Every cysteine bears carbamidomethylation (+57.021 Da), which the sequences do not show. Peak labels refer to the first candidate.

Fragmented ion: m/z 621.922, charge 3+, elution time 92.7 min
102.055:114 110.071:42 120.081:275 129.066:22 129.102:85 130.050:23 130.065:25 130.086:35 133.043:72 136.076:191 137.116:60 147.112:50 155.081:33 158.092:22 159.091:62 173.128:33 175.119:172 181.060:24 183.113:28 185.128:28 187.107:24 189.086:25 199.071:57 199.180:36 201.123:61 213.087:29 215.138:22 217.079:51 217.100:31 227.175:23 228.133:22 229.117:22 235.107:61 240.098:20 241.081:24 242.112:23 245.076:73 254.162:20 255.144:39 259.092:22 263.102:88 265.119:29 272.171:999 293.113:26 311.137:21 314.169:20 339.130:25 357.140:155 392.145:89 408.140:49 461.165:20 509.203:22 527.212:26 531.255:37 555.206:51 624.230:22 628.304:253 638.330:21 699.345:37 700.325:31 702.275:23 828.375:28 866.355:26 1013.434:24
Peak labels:
y(1): 175.119
y(2): 272.171
y(5): 531.255
y(6): 628.304
y(7): 699.345
b(2): 263.102
b(3): 392.145
b(4): 555.206
b(5): 702.275
y(1)-NH3: 158.092
y(2)-H2O: 254.162
y(2)-NH3: 255.144
a(2): 235.107
a(4): 527.212
PG internal: 155.081
SQ[Deamidated]-CO internal: 189.086
SQ[Deamidated]-H2O internal: 199.071
DP internal: 213.087
SQ[Deamidated] internal: 217.079
PGS internal: 242.112
DE internal: 245.076
EY-CO internal: 265.119
EY internal: 293.113
YF internal: 311.137
PGSD internal: 357.140
DEY internal: 408.140
immonium E: 102.055
immonium F: 120.081
immonium C(cam): 133.043
immonium Y: 136.076
Ranked matches:
1. FDEYFSQ[Deamidated]SCAPGSDPR, 85%
2. FDEYFSQSCAPGSDPR isolated at M+1, 10%
Modifications: deamidation on Q7; Elemental formula: C80H110N20O30S; Calculated mass: 1862.7417 Da; Share of listed intensity explained: 75%; Cleavages seen: 9 of 15; Protein: Lactotransferrin (LTF, P02788); Position in protein: 504-519; Protein's organism: Homo sapiens

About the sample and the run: Derived from Homo sapiens. Experimental condition: material: breast tumour tissue (FFPE) spiked with super-SILAC mix. Proteolysis was carried out with trypsin. MS2 fragmentation method: HCD.